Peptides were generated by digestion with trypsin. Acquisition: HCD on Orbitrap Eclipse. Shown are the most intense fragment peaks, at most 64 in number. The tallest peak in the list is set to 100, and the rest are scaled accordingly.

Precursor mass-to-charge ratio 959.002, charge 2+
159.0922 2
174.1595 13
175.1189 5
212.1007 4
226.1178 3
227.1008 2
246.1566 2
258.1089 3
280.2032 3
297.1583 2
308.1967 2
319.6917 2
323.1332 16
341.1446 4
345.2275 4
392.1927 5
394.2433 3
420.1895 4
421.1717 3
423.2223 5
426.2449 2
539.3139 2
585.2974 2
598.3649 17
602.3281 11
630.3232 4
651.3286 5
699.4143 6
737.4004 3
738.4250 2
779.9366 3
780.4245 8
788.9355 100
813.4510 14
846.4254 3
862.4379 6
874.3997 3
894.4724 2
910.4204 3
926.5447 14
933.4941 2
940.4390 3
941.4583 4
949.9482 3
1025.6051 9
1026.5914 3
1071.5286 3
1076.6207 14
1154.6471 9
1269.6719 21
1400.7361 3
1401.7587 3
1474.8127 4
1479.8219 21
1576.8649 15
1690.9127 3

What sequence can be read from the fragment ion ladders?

The precursor's neutral mass is 1915.989 Da, given m/z 959.002 and charge 2+.

y ions in order from the C-terminus, measured from water plus a proton (19.018):
y1 175.1189: +156.1011 = R
y2 246.1566: +71.0377 = A
y3 345.2275: +99.0709 = V
y 598.3649: +253.1374 = a gap consistent with P + R
y 699.4143: +101.0494 = T
y 813.4510: +114.0367 = N
y 926.5447: +113.0937 = L/I
y 1025.6051: +99.0604 = V
y 1154.6471: +129.0420 = E
y 1269.6719: +115.0248 = D
y 1479.8219: +210.1500 = a gap consistent with L/I + P
y 1576.8649: +97.0430 = P
y 1690.9127: +114.0478 = N
Whole peptide (MH+) minus the last y ion: 226.08 = a gap consistent with E + P

Stepping through the b ions from the N-terminus, beginning from a proton (1.007):
b2 227.1008: +226.0935 = a gap consistent with E + P
b3 341.1446: +114.0438 = N

Sequence with mass gaps: (226.0935 Da)NP(210.1500 Da)DEVLNT(253.1374 Da)VAR. Read L as L or I.

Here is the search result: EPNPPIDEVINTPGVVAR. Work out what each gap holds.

- EP: calculated 226.095, observed 226.0935
- PI: calculated 210.137, observed 210.1500
- PGV: calculated 253.143, observed 253.1374
Total: 1916.000 Da calculated, 1915.989 Da from the precursor.

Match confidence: near certain
Fragment assignments: 788.9355 y15^2 | 1479.8219 y14 | 1269.6719 y12 | 598.3649 y6 | 323.1332 b3-H2O | 1576.8649 y15 | 813.4510 y8 | 926.5447 y9 | 1154.6471 y11 | 1025.6051 y10 | 780.4245 y15-NH3^2 | 699.4143 y7 | 175.1189 y1 | 651.3286 int. PPIDEV | 423.2223 int. PPID | 630.3232 b6-H2O | 420.1895 b4-H2O | 341.1446 b3 | 212.1007 int. PN | 345.2275 y3 | 1690.9127 y16 | 779.9366 y15-H2O^2 | 874.3997 b8-H2O | 421.1717 b4-NH3 | 894.4724 y17^2 | 246.1566 y2 | 227.1008 b2 | 308.1967 int. PPI